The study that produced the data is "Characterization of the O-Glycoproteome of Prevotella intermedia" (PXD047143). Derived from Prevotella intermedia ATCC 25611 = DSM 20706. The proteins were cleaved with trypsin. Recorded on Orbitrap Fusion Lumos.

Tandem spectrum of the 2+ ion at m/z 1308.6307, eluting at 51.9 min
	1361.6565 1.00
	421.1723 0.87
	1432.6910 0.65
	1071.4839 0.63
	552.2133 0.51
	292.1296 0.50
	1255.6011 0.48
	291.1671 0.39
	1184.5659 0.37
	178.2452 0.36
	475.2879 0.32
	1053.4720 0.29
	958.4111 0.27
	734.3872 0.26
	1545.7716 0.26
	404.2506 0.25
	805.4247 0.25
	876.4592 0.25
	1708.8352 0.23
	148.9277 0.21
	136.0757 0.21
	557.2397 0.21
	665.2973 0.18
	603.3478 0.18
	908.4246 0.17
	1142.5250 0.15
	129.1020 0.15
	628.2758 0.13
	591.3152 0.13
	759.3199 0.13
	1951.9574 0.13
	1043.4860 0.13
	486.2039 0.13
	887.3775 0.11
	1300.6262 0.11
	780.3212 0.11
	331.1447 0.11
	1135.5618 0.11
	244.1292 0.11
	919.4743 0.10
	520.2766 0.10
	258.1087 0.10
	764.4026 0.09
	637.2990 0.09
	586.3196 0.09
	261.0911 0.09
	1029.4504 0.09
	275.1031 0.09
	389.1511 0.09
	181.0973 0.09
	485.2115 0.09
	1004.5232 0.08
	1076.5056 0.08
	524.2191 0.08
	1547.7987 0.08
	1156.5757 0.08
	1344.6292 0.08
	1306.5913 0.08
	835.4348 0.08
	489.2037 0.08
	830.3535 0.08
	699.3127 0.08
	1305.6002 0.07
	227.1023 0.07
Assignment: YQEMIDKYIAPEMQAAMQAIGSK
Chance of being right: 99%
Molecular formula: C114H182N28O36S3
Theoretical neutral mass: 2615.2434 Da
Precursor mass error: +1.3 ppm
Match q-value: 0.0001
Peaks accounted for:
mz,ion
291.1671,y3
404.2506,y4
475.2879,y5
603.3478,y6
734.3872,y7
805.4247,y8
876.4592,y9
1004.5232,y10
1135.5618,y11
1361.6565,y13
1432.6910,y14
1545.7716,y15
1708.8352,y16
1951.9574,y18
292.1296,b2
421.1723,b3
552.2133,b4
665.2973,b5
780.3212,b6
908.4246,b7
1071.4839,b8
1184.5659,b9
1255.6011,b10
129.1020,y1-H2O
586.3196,y6-NH3
1344.6292,y13-NH3
275.1031,b2-NH3
1053.4720,b8-H2O
524.2191,a4
637.2990,a5
1043.4860,a8
1156.5757,a9
227.1023,internal PE
244.1292,internal DK
258.1087,internal QE
261.0911,internal EM
331.1447,internal MQA
389.1511,internal QEM
486.2039,internal PEMQ
489.2037,internal EMID
520.2766,internal IDKY
557.2397,internal PEMQA
628.2758,internal PEMQAA
136.0757,immonium Y